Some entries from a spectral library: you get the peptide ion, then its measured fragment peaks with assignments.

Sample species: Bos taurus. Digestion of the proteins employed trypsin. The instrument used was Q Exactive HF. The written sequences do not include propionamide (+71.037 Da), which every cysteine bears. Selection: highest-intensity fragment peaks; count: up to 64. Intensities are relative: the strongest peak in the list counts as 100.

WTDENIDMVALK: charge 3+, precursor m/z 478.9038
102.055: 37 (immonium E)
104.053: 24 (immonium M)
120.081: 30
121.930: 14
129.102: 100 (y1-18)
130.086: 17 (y1-17)
134.895: 15
136.076: 17
147.112: 35 (y1)
157.097: 23
157.135: 15
159.091: 38 (immonium W)
175.119: 17
183.113: 14
201.125: 17
212.962: 38
217.082: 17
244.091: 16
247.075: 18
251.089: 14
260.196: 32 (y2)
279.514: 14
299.208: 22
303.579: 17
331.234: 40 (y3)
346.142: 19 (int DMV)
417.182: 22 (int DMVA)
430.303: 31 (y4)
517.192: 16
561.342: 33 (y5)
575.154: 15
629.223: 17 (b5-17)
646.241: 23 (b5)
676.366: 53 (y6)
678.505: 17
730.517: 15
939.638: 19
Match confidence: firm, 99%

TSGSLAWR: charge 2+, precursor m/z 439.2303
70.066: 23
72.081: 23
74.060: 41 (a1)
84.045: 14
84.081: 40
86.097: 100 (immonium L/I)
87.055: 10
88.040: 7
101.071: 6
101.107: 5
102.055: 18
105.162: 5
105.735: 4
110.071: 16
116.071: 6
120.081: 28
129.102: 45
130.086: 12
136.076: 15
143.082: 7
143.118: 5
145.061: 8
147.113: 17
157.134: 38
160.042: 4
161.092: 35 (a2)
169.134: 23
171.076: 6 (b2-18)
175.119: 19 (y1)
185.129: 11
187.144: 8
189.087: 22 (b2)
201.123: 11
217.136: 19
228.097: 10 (b3-18)
258.144: 11 (int GSL)
269.108: 6
303.554: 6
317.023: 5
325.825: 5
366.176: 10
382.680: 5
408.210: 8
432.233: 16 (y3)
481.188: 6
529.697: 5
545.317: 9 (y4)
632.334: 10
689.374: 28 (y6)
692.371: 11
776.398: 8 (y7)
Match confidence: firm, 98%

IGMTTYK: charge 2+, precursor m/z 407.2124
60.045: 2
69.070: 2
70.066: 20
72.081: 40
72.086: 3
74.060: 3 (immonium T)
84.045: 6
84.081: 10 (immonium K-17)
86.097: 100 (immonium L/I)
87.056: 2
101.071: 2
102.055: 3
104.053: 8 (immonium M)
110.071: 11
112.088: 2
116.070: 2
120.081: 40
122.217: 2
127.087: 4
129.102: 12 (y1-18)
130.086: 4 (y1-17)
136.076: 4 (immonium Y)
143.081: 2
143.118: 4 (a2)
147.113: 11 (y1)
155.081: 2
157.097: 4
158.092: 2
171.113: 4 (b2)
175.119: 12
177.103: 3
180.652: 2
185.165: 22
189.087: 2
205.097: 4
212.104: 2
212.954: 3
212.976: 3
213.124: 2
213.160: 5
215.140: 2
233.165: 3
241.118: 2
274.650: 2
294.182: 3
303.177: 3
310.175: 6 (y2)
328.689: 18
357.201: 2
397.716: 2
398.225: 4
411.222: 2 (y3)
416.260: 6
460.438: 2
512.272: 3 (y4)
559.319: 5
600.231: 10
602.229: 4
610.320: 2
643.305: 3 (y5)
656.373: 3
667.336: 7
700.333: 11 (y6)
713.409: 2
Match confidence: firm, 99%

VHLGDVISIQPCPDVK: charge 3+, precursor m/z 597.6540
129.102: 8 (y1-18)
130.087: 3 (y1-17)
131.118: 3
136.075: 2
147.113: 9 (y1)
173.128: 19 (int IS-28)
183.113: 4 (int IS-18)
201.123: 13 (int IS)
213.087: 5 (int PD)
237.135: 13 (b2)
242.150: 6 (int IQ)
244.111: 7 (int PC-28)
246.181: 31 (y2)
251.151: 3 (int HL)
272.106: 27 (int PC)
284.162: 2
303.572: 3
312.154: 6 (int PDV)
329.182: 4 (int SIQ)
350.220: 10 (b3)
361.205: 3 (y3)
365.184: 11 (y6(2+))
383.136: 7
387.133: 6 (int CPD)
402.225: 10 (b8-18(2+))
407.241: 2 (b4)
411.229: 11 (b8(2+))
420.207: 5 (y7-18(2+))
458.191: 2
458.261: 46 (y4)
484.187: 15 (int PCPD)
485.184: 3
486.195: 2
504.258: 4 (b5-18)
522.266: 13 (b5)
555.255: 3
583.256: 9 (int PCPDV)
593.339: 8 (a6)
594.241: 4
595.225: 4
606.322: 2
621.334: 48 (b6)
632.307: 11 (y5)
635.348: 4 (y11(2+))
690.363: 9
704.372: 2
706.417: 3
729.210: 4
729.359: 100 (y6)
734.421: 22 (b7)
803.440: 57 (b8-18)
821.450: 24 (b8)
839.406: 9 (y7-18)
840.394: 27 (y7-17)
916.516: 6 (b9-18)
934.533: 6 (b9)
935.500: 3
936.504: 3
944.863: 3
970.494: 2 (y8)
971.506: 3 (y8 13C)
1057.522: 6 (y9)
1062.600: 2 (b10)
1063.588: 2
Match confidence: firm, 99%

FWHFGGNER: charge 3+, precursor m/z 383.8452
84.045: 2 (immonium E-18)
84.081: 4
85.505: 2
86.097: 18
98.376: 2
102.055: 2 (immonium E)
110.071: 10 (immonium H)
119.866: 2
120.071: 3
120.081: 100 (immonium F)
129.102: 6
130.086: 5
147.112: 11
156.077: 4
159.092: 6 (immonium W)
166.061: 2
175.118: 5 (y1)
181.054: 2
224.118: 3
225.220: 2
228.135: 2
257.140: 2
260.196: 3
274.953: 2
296.150: 3 (int WH-28)
303.570: 3
307.117: 6
324.144: 15 (int WH)
369.258: 2
400.175: 2 (y7-17(2+))
408.689: 14 (y7(2+))
410.722: 4
460.263: 3
471.212: 5 (b3)
475.227: 3 (y4)
493.217: 15 (y8-17(2+))
501.729: 8 (y8(2+))
532.244: 14 (y5)
551.897: 2
662.287: 3 (y6-17)
679.312: 24 (y6)
688.492: 2
786.903: 2
Match confidence: firm, 99%

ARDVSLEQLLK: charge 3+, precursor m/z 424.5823
100.222: 23
102.055: 58 (immonium E)
120.081: 27
129.102: 49 (y1-18)
130.086: 30 (y1-17)
136.075: 20
147.113: 57 (y1)
163.441: 26
175.120: 29
212.971: 65
243.132: 25 (int LE)
260.196: 51 (y2)
276.941: 21
276.982: 20
320.315: 22
343.170: 46 (b3)
371.192: 25 (int LEQ)
441.609: 21
442.243: 55 (b4)
484.316: 34 (y4-17)
501.342: 37 (y4)
511.260: 72 (b5-18)
529.272: 100 (b5)
534.984: 27
630.377: 66 (y5)
642.349: 37 (b6)
743.473: 26 (y6)
823.083: 24
861.938: 24
Match confidence: firm, 99%